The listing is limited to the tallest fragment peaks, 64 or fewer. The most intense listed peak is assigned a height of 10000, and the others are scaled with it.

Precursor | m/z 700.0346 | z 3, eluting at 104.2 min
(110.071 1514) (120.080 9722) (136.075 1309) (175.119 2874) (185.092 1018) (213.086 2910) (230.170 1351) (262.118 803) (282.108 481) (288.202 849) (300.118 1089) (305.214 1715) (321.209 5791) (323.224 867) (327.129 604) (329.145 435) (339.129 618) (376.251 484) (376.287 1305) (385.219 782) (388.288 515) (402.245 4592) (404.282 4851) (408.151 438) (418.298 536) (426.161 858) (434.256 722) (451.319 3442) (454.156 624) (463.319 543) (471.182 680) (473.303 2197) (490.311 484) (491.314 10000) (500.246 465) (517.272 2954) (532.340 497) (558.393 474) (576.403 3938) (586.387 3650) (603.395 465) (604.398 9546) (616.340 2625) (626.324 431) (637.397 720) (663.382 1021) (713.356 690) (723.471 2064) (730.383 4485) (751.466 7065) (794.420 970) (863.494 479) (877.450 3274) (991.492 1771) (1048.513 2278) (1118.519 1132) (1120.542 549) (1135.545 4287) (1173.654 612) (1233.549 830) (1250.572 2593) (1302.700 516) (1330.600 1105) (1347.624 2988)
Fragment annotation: {"120.080": "imm. F", "175.119": "y1", "185.092": "int(PD-CO)", "213.086": "int(PD)", "262.118": "int(NF)", "282.108": "int(PDS-H2O)", "288.202": "y2", "300.118": "int(PDS)", "305.214": "tag ion", "329.145": "int(NVD)", "376.287": "a1", "385.219": "y3-NH3", "402.245": "y3", "404.282": "b1", "463.319": "a2", "471.182": "int(PDSGN)", "473.303": "b2-H2O", "491.314": "b2", "500.246": "y4-NH3", "517.272": "y4", "576.403": "a3", "586.387": "b3-H2O", "604.398": "b3", "616.340": "y5", "713.356": "y6-NH3", "723.471": "a4", "730.383": "y6", "751.466": "b4", "877.450": "y7", "991.492": "y8", "1048.513": "y9", "1118.519": "y10-NH3", "1135.545": "y10", "1233.549": "y11-NH3", "1250.572": "y11", "1330.600": "y12-NH3", "1347.624": "y12"}
Leading candidate: (+304.21)-VSIFPDSGNFNVDNIR (confidence 99%)
Modified residues: a TMTpro tag on the N-terminus
Calculated mass: 2097.0816 Da
Bond coverage: 15 of 15

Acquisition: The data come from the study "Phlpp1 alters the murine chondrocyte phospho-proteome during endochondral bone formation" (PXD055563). The sample was sourced from Mus musculus. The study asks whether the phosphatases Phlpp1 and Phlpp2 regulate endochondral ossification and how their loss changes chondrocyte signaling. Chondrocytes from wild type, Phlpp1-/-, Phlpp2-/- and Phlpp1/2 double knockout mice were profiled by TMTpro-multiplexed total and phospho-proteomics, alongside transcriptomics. Conditions of this sample: material: chondrocytes; extract: total protein (unenriched); fraction: 09. Proteins were subjected to digestion with trypsin. Source instrument: Orbitrap Fusion Lumos.